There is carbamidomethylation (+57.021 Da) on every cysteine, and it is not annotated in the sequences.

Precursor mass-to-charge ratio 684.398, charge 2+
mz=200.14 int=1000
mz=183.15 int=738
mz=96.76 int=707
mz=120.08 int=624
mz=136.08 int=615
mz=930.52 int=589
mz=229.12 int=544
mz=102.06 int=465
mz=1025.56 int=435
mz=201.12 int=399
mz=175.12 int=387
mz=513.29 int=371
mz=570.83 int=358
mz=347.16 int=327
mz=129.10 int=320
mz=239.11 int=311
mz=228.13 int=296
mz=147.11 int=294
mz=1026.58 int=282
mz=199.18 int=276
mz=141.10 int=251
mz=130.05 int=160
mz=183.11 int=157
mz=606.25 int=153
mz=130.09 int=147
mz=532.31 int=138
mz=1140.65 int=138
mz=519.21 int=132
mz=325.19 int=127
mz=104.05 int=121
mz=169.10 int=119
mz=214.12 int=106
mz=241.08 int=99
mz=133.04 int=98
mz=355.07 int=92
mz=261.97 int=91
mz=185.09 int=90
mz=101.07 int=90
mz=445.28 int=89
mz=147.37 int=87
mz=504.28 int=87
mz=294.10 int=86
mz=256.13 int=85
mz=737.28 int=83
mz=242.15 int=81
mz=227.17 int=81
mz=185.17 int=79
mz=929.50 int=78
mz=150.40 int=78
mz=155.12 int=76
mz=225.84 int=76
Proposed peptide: NLPIGDIISIQGK (prob. 99%)
Calculated mass: 1366.7820 Da
Backbone bonds with an ion: 6 of 12
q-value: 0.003
Order not fixed by the main ion series: N1-L2, G5-I8, I10-G12
Peaks accounted for: 101.07 -> immonium Q, 129.10 -> y1-H2O, 130.09 -> y1-NH3, 147.11 -> y1, 200.14 -> a2, 228.13 -> b2, 325.19 -> b3, 445.28 -> y4, 532.31 -> y5, 570.83 -> y11^2, 930.52 -> y9, 1026.58 -> y10-NH3, 1140.65 -> y11

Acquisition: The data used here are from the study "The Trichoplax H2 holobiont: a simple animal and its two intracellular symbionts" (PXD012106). Sample organism: Trichoplax sp. H2. Conditions of this sample: material: whole animals. Proteolysis was carried out with trypsin. Fragmentation by HCD; spectra measured on Q Exactive.